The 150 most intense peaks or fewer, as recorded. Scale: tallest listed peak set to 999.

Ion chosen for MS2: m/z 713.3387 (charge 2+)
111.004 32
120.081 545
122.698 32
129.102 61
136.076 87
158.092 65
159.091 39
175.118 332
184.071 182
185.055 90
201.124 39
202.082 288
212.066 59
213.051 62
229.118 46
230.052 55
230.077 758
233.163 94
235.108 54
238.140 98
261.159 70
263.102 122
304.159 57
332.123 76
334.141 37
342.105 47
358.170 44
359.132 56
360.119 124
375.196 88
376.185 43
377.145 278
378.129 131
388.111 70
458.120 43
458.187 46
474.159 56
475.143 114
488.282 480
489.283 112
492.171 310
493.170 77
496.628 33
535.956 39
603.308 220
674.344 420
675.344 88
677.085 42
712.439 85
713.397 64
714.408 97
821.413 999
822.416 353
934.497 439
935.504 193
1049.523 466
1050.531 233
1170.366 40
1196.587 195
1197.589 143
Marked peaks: 120.08 is imm(F), 158.09 is y(1)-NH3, 175.12 is y(1), 201.12 is int(DI-CO), 202.08 is a(2), 212.07 is b(2)-H2O, 213.05 is b(2)-NH3, 229.12 is int(DI), 230.08 is b(2), 233.16 is int(IF-CO), 235.11 is int(DF-CO), 261.16 is int(IF), 263.10 is int(DF), 304.16 is y(2), 334.14 is int(FAD), 358.17 is y(3)-NH3, 359.13 is b(3)-H2O, 360.12 is b(3)-NH3, 375.20 is y(3), 376.19 is int(FDI), 377.15 is b(3), 378.13 is int(DFD), 474.16 is b(4)-H2O, 475.14 is b(4)-NH3, 488.28 is y(4), 489.28 is y(4) M+1, 492.17 is b(4), 493.17 is b(4) M+1, 603.31 is y(5), 674.34 is y(6), 675.34 is y(6) M+1, 821.41 is y(7), 822.42 is y(7) M+1, 934.50 is y(8), 935.50 is y(8) M+1, 1049.52 is y(9), 1050.53 is y(9) M+1, 1196.59 is y(10), 1197.59 is y(10) M+1
Top candidate: NDFDIFADLAER
ID confidence: 99%
Mods: none
Calculated monoisotopic mass: 1424.6572 Da
Mass error: +4.0 ppm
Explained intensity: 86%
Backbone bonds with an ion: 10 of 11
Neutral mass: 1424.663 Da
Residues the ladder does not order: N1-D2

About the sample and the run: For digestion, trypsin was used. Spectra were recorded on Q Exactive using HCD fragmentation.